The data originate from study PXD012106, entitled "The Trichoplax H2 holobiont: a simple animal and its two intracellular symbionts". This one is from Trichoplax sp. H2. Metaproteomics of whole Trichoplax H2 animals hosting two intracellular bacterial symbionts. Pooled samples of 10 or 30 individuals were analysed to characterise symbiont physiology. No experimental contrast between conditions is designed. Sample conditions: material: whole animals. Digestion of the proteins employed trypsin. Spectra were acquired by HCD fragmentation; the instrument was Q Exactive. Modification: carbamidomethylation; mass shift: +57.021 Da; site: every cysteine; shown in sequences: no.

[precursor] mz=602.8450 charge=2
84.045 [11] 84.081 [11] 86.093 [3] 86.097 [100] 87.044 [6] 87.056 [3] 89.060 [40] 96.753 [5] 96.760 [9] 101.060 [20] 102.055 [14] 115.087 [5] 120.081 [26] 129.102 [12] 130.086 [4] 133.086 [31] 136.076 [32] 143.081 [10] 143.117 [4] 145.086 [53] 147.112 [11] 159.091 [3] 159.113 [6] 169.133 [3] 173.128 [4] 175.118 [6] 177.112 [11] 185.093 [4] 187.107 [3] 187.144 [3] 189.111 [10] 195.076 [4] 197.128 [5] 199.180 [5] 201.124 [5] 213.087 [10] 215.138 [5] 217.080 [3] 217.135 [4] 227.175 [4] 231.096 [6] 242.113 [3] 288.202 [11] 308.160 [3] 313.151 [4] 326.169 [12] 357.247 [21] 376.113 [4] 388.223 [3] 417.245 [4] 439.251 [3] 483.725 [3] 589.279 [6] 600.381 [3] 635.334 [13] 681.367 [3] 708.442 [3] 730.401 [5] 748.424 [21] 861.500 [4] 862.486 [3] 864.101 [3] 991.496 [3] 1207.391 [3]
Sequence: ETLLLYDPLK
Probability correct: 99%
Modifications: none
Elemental formula: C57H93N11O17
Monoisotopic mass: 1203.6751 Da
Precursor mass error: +0.3 ppm
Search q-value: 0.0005
Protein match: Aminopeptidase (TRIADDRAFT_36517, B3S7T8)
Residues: 284-293
Residues whose order the peaks leave open: E1-T2, Y6-D7, P8-L9
Peaks accounted for: 147.112: y1, 357.247: y3, 635.334: y5, 748.424: y6, 861.500: y7, 231.096: b2, 129.102: y1-H2O, 130.086: y1-NH3, 730.401: y6-H2O, 213.087: b2-H2O, 326.169: b3-H2O, 439.251: b4-H2O, 102.055: a1, 84.045: E-H2O immonium, 84.081: K-NH3 immonium, 86.097: L/I immonium, 136.076: Y immonium